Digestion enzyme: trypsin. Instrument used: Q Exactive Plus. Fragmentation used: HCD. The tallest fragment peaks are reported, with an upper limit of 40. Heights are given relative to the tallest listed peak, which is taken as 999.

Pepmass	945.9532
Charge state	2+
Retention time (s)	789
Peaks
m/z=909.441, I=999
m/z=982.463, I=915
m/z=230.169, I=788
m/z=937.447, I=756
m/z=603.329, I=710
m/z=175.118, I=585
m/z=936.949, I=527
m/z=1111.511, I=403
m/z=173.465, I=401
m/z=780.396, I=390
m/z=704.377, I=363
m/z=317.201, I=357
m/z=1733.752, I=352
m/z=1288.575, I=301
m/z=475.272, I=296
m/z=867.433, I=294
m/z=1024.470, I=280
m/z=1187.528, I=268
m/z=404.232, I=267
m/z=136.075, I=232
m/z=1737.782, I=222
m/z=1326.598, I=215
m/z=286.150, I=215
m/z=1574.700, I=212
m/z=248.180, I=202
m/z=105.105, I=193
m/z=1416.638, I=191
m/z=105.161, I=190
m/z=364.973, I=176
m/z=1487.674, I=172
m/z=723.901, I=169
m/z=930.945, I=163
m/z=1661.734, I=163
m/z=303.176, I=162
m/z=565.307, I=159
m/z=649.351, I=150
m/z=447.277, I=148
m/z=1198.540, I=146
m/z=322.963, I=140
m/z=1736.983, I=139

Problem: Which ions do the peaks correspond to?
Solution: 175.118 (y1 +R), 303.176 (y2 +Q), 565.307 (y4 +YV), 780.396 (y6 +SQ), 909.441 (y7 +E), 1024.470 (y8 +D), 1187.528 (y9 +Y), 1288.575 (y10 +T), 1416.638 (y11 +Q), 1487.674 (y12 +A), 1574.700 (y13 +S), 317.201 (b1 +(tmt)-S), 404.232 (b2 +S), 475.272 (b3 +A), 603.329 (b4 +Q), 704.377 (b5 +T), 867.433 (b6 +Y), 982.463 (b7 +D), 1111.511 (b8 +E), 1198.540 (b9 +S), 1326.598 (b10 +Q), 286.150 (y2-NH3), 447.277 (a3), 936.949 (prec-H2O^2), 937.447 (prec-NH3^2), 136.075 (Imm-Y), 230.169 (cleaved tag)

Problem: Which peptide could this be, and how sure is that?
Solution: (tmt)-SSAQTYDESQYVQR - 99%

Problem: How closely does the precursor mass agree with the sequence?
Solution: Since the calculated m/z is 945.9552, the error works out to -2.1 ppm.

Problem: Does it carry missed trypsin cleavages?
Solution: Zero.

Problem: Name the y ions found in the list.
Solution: y1, y2, y4, y6, y7, y8, y9, y10, y11, y12 and y13.

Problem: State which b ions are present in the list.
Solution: b1, b2, b3, b4, b5, b6, b7, b8, b9 and b10.